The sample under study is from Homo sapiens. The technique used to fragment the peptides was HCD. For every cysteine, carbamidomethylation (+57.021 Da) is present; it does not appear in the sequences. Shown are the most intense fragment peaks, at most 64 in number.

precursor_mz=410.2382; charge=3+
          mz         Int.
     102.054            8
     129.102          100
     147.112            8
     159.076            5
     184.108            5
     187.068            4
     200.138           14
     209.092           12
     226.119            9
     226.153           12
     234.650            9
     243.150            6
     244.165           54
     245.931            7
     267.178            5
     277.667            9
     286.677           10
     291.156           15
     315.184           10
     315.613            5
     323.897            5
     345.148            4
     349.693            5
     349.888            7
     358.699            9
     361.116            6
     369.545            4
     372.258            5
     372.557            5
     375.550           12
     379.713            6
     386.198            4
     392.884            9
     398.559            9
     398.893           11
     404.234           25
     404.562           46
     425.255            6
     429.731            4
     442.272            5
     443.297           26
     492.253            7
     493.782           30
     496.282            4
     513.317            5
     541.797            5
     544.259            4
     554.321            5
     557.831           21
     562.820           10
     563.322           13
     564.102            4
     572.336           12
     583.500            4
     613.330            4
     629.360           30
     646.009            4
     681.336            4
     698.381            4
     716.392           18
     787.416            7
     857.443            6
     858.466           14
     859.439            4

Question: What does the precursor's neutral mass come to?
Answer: Applying (m/z − 1.00728) × 3 yields 1227.693 Da.

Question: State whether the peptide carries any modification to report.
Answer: No reportable modification.

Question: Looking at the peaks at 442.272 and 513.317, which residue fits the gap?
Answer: Observed difference: 71.045. Matching residue: alanine (A). Residue mass: 71.037.

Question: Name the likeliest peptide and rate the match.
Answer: NKKAASGEAKPK
Confidence: very strong, 99%

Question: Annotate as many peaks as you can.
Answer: 147.112: y1, 244.165: y2, 372.258: y3, 443.297: y4, 572.336: y5, 286.677: y5^2, 629.360: y6, 315.184: y6^2, 716.392: y7, 358.699: y7^2, 787.416: y8, 858.466: y9, 429.731: y9^2, 493.782: y10^2, 557.831: y11^2, 243.150: b2, 442.272: b4, 513.317: b5, 857.443: b9, 541.797: b11^2, 129.102: y1-H2O, 226.153: y2-H2O, 554.321: y5-H2O, 277.667: y5-H2O^2, 698.381: y7-H2O, 349.693: y7-H2O^2, 226.119: b2-NH3, 425.255: b4-NH3, 496.282: b5-NH3, 404.234: parent-H2O^3, 404.562: parent-NH3^3, 159.076: internal-AS, 200.138: internal-KA, 102.054: imm. E

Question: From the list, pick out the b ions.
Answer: b2, b4, b5, b9 and b11.

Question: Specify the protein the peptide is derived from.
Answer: Histone H1.4 (H1-4, P10412), residues 108 to 119 (not unique: other genes encoding it, 2).

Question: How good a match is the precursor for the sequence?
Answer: The expected m/z is 410.2385, making the error -0.6 ppm.

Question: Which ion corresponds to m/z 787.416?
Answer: The signal at m/z 787.416 is annotated y8: the last 8 residues (ASGEAKPK), charge 1+.